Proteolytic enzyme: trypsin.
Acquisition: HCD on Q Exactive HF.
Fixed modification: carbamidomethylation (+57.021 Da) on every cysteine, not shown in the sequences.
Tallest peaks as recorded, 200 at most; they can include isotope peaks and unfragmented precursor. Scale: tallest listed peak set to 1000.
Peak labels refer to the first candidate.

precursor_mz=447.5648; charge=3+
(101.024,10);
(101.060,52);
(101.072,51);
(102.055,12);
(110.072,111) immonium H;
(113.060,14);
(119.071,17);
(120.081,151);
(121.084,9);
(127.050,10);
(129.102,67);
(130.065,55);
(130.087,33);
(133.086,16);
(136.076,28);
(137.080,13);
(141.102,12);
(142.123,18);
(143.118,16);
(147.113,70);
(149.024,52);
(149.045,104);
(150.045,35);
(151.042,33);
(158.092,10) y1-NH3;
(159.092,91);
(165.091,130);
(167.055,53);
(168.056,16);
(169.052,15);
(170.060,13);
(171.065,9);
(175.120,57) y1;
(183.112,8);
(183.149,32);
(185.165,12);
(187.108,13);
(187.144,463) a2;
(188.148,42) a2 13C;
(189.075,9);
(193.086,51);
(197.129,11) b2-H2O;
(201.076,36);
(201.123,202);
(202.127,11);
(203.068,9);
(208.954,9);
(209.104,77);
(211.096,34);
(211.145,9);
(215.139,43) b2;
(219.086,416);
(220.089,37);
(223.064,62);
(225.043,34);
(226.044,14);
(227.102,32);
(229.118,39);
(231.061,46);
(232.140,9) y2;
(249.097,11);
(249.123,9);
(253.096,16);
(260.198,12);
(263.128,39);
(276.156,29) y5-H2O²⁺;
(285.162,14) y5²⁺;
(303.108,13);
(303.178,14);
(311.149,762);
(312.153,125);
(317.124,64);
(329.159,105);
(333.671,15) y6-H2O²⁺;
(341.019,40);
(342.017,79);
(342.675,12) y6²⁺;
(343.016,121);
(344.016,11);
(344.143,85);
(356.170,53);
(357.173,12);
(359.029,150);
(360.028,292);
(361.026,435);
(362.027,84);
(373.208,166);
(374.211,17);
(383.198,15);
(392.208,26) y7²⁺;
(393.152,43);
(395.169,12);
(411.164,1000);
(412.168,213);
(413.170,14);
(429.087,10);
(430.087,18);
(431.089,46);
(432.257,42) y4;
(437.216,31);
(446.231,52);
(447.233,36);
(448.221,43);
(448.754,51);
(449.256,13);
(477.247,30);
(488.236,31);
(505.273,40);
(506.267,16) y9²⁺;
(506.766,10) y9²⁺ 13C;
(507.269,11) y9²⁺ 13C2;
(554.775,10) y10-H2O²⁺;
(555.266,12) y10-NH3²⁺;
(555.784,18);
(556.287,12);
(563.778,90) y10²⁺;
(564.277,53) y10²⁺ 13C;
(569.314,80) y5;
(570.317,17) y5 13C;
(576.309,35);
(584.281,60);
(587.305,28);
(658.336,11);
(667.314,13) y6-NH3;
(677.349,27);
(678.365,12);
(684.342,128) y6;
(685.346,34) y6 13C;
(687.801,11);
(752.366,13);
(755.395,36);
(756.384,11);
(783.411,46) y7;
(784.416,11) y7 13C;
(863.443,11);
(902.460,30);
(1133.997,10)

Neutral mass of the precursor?
The neutral mass is 1339.673 Da, from (m/z − 1.00728) × 3.

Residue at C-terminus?
R (arginine).

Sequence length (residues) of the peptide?
Its length is 12 residues.

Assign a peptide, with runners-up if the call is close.
TIDDLVDHTVGR (confidence 99%)

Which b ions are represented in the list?
b2.